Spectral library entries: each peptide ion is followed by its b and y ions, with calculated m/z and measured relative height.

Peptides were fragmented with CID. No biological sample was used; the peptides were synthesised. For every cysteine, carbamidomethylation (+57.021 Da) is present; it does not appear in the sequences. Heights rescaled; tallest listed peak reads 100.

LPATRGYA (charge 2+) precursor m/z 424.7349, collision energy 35
[735.378,10%] "y7"
[638.326,21%] "y6"
[567.289,4%] "y5"
[380.211,9%] "b7++"
[368.193,100%] "y7++"
[319.666,1%] "y6++"
[211.144,5%] "b2"

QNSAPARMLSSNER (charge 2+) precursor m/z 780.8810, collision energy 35
[1386.643,67%] "b13"
[1143.557,100%] "b11"
[1056.526,8%] "b10"
[969.493,17%] "b9"
[836.393,33%] "y7"
[725.369,17%] "b7"
[716.852,42%] "y13++"
[705.353,17%] "y6"
[659.830,33%] "y12++"
[616.314,25%] "y11++"
[592.269,25%] "y5"
[580.796,25%] "y10++"
[572.282,17%] "b11++"
[505.237,17%] "y4"

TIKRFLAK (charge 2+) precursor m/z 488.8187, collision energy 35
[830.525,100%] "b7"
[762.498,73%] "y6"
[759.488,47%] "b6"
[646.404,7%] "b5"
[634.404,39%] "y5"
[499.335,7%] "b4"
[478.302,9%] "y4"
[438.295,16%] "y7++"
[415.766,14%] "b7++"
[381.753,48%] "y6++"
[380.247,4%] "b6++"
[343.234,5%] "b3"
[331.234,5%] "y3"
[317.705,4%] "y5++"
[218.150,20%] "y2"
[215.139,12%] "b2"
[147.113,12%] "y1"

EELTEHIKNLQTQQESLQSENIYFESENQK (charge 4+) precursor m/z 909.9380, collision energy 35
[1516.728,2%] "b25++"
[1378.672,11%] "b23++"
[1297.141,24%] "b22++"
[1272.098,4%] "y21++"
[1271.590,5%] "y10"
[1240.599,21%] "b21++"
[1215.556,2%] "y20++"
[1207.632,2%] "b10"
[1183.577,9%] "b20++"
[1169.901,2%] "y29+++"
[1164.213,11%] "b29+++"
[1157.547,4%] "y9"
[1151.527,1%] "y19++"
[1121.527,3%] "b28+++"
[1119.056,4%] "b19++"
[1101.003,3%] "y18++"
[1094.548,2%] "b9"
[1089.192,2%] "y27+++"
[1083.512,6%] "b27+++"
[1075.540,22%] "b18++"
[1055.509,3%] "y26+++"
[1044.463,63%] "y8"
[1040.498,8%] "b26+++"
[1036.974,1%] "y17++"
[1012.495,18%] "y25+++"
[1011.511,35%] "b17++"
[980.505,3%] "b8"
[968.473,7%] "b24+++"
[966.809,2%] "y24+++"
[954.969,6%] "b16++"
[929.114,2%] "y23+++"
[919.451,2%] "b23+++"
[881.400,37%] "y7"
[864.907,100%] "y14++"
[852.410,5%] "b7"
[827.401,19%] "b21+++"
[808.365,4%] "y13++"
[789.387,3%] "b20+++"
[782.902,7%] "b13++"
[746.373,3%] "b19+++"
[744.336,2%] "y12++"
[739.326,1%] "b6"
[734.332,20%] "y6"
[718.873,4%] "b12++"
[717.362,7%] "b18+++"
[700.820,2%] "y11++"
[668.349,6%] "b11++"
[636.981,2%] "b16+++"
[636.299,2%] "y10++"
[605.289,21%] "y5"
[604.320,2%] "b10++"
[579.277,2%] "y9++"
[522.735,6%] "y8++"
[518.257,5%] "y4"
[441.204,3%] "y7++"
[389.214,7%] "y3"
[372.177,1%] "b3"

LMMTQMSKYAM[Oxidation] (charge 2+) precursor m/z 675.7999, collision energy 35
[1185.547,100%] "b10"
[1114.509,28%] "b9"
[1106.468,38%] "y9"
[975.427,47%] "y8"
[951.446,25%] "b8"
[874.380,32%] "y7"
[823.351,13%] "b7"
[746.321,70%] "y6"
[736.319,23%] "b6"
[619.258,36%] "y10++"
[615.281,66%] "y5"
[605.279,57%] "b5"
[593.277,47%] "b10++"
[557.758,8%] "b9++"
[553.738,32%] "y9++"
[528.249,34%] "y4"
[488.217,8%] "y8++"
[477.220,11%] "b4"
[476.227,8%] "b8++"
[437.694,4%] "y7++"
[400.154,25%] "y3"
[376.172,28%] "b3"
[373.664,2%] "y6++"
[308.144,2%] "y5++"
[245.132,26%] "b2"
[237.090,15%] "y2"

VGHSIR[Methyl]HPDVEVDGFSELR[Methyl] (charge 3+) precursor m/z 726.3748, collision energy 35
[1376.669,5%] "y12"
[1279.616,4%] "y11"
[1241.639,3%] "b11"
[1164.589,29%] "y10"
[1112.596,4%] "b10"
[1065.521,32%] "y9"
[1039.524,2%] "y18++"
[1013.528,5%] "b9"
[1011.014,3%] "y17++"
[994.995,12%] "b18++"
[942.484,75%] "y16++"
[938.453,45%] "b17++"
[936.479,47%] "y8"
[898.968,25%] "y15++"
[873.932,5%] "b16++"
[842.426,23%] "y14++"
[837.410,72%] "y7"
[830.416,19%] "b15++"
[801.448,65%] "b7"
[757.368,12%] "y13++"
[756.881,13%] "b14++"
[722.383,7%] "y6"
[688.838,35%] "y12++"
[670.857,56%] "b12++"
[665.362,18%] "y5"
[664.389,27%] "b6"
[640.312,3%] "y11++"
[621.323,100%] "b11++"
[582.798,3%] "y10++"
[556.802,33%] "b10++"
[533.264,2%] "y9++"
[518.293,17%] "y4"
[507.267,77%] "b9++"
[494.272,12%] "b5"
[468.743,2%] "y8++"
[449.754,4%] "b8++"
[431.261,5%] "y3"
[401.228,8%] "b7++"
[381.188,4%] "b4"
[302.219,38%] "y2"
[294.156,8%] "b3"

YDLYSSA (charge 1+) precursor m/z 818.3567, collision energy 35
[729.309,100%] "b6"
[655.293,13%] "y6"
[642.277,100%] "b5"
[555.245,90%] "b4"
[540.266,22%] "y5"
[427.182,18%] "y4"
[392.182,67%] "b3"
[279.098,9%] "b2"
[264.119,2%] "y3"

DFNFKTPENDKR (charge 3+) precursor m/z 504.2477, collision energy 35
[758.379,2%] "y6"
[753.357,1%] "b6"
[698.354,4%] "y11++"
[652.309,3%] "b5"
[624.820,100%] "y10++"
[547.251,1%] "b9++"
[494.265,6%] "y8++"
[490.230,3%] "b8++"
[430.217,14%] "y7++"
[379.693,7%] "y6++"
[303.214,6%] "y2"
[266.646,1%] "y4++"
[263.103,9%] "b2"
[175.119,3%] "y1"

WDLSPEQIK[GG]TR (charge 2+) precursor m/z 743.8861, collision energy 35
[1312.653,2%] "b10"
[1300.686,1%] "y10"
[1211.605,3%] "b9"
[1185.659,5%] "y9"
[1072.575,28%] "y8"
[985.543,100%] "y7"
[969.468,5%] "b8"
[888.490,4%] "y6"
[856.384,2%] "b7"
[759.447,8%] "y5"
[728.325,2%] "b6"
[650.846,4%] "y10++"
[631.389,11%] "y4"
[599.282,1%] "b5"
[593.333,17%] "y9++"
[536.791,11%] "y8++"
[518.305,19%] "y3"
[502.230,11%] "b4"
[493.275,33%] "y7++"
[415.198,7%] "b3"
[302.114,13%] "b2"
[276.167,4%] "y2"

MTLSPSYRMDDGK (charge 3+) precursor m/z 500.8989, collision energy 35
[685.324,62%] "y12++"
[649.281,20%] "b11++"
[634.801,100%] "y11++"
[591.768,2%] "b10++"
[578.259,41%] "y10++"
[565.229,1%] "y5"
[534.254,13%] "b9++"
[486.216,4%] "y8++"
[468.734,4%] "b8++"
[442.700,1%] "y7++"
[433.212,5%] "b4"
[346.180,2%] "b3"
[319.161,3%] "y3"
[233.095,17%] "b2"
[204.134,8%] "y2"
[160.084,8%] "y3++"

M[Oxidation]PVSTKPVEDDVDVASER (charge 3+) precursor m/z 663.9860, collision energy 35
[1330.612,8%] "y12"
[1215.556,2%] "b11"
[1134.491,9%] "y10"
[1100.529,2%] "b10"
[1005.448,13%] "y9"
[985.502,3%] "b9"
[921.958,31%] "y17++"
[908.419,1%] "b17++"
[890.421,17%] "y8"
[873.431,64%] "y16++"
[856.460,5%] "b8"
[823.897,100%] "y15++"
[800.382,5%] "b15++"
[780.381,15%] "y14++"
[775.394,20%] "y7"
[764.864,5%] "b14++"
[757.391,4%] "b7"
[729.857,9%] "y13++"
[715.329,17%] "b13++"
[676.326,71%] "y6"
[665.810,1%] "y12++"
[657.816,1%] "b12++"
[617.283,3%] "y11++"
[608.282,28%] "b11++"
[567.749,2%] "y10++"
[561.299,37%] "y5"
[550.768,10%] "b10++"
[532.244,3%] "b5"
[493.255,5%] "b9++"
[462.231,42%] "y4"
[445.714,3%] "y8++"
[431.196,3%] "b4"
[428.733,3%] "b8++"
[391.194,14%] "y3"
[388.201,2%] "y7++"
[344.164,12%] "b3"
[330.673,1%] "b6++"
[304.162,2%] "y2"
[281.153,1%] "y5++"
[245.095,7%] "b2"

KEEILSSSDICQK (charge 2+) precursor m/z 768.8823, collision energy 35
[1408.662,26%] "y12"
[1390.652,13%] "b12"
[1279.620,24%] "y11"
[1262.593,14%] "b11"
[1150.577,15%] "y10"
[1102.563,22%] "b10"
[1037.493,63%] "y9"
[989.479,37%] "b9"
[924.409,83%] "y8"
[874.452,3%] "b8"
[837.377,33%] "y7"
[787.420,5%] "b7"
[750.345,100%] "y6"
[704.835,8%] "y12++"
[700.388,10%] "b6"
[695.830,2%] "b12++"
[663.313,13%] "y5"
[640.314,3%] "y11++"
[631.800,2%] "b11++"
[613.356,34%] "b5"
[551.785,3%] "b10++"
[548.286,38%] "y4"
[500.271,13%] "b4"
[495.243,1%] "b9++"
[462.708,1%] "y8++"
[435.202,21%] "y3"
[419.192,3%] "y7++"
[387.187,2%] "b3"
[375.676,3%] "y6++"
[275.171,2%] "y2"
[258.145,10%] "b2"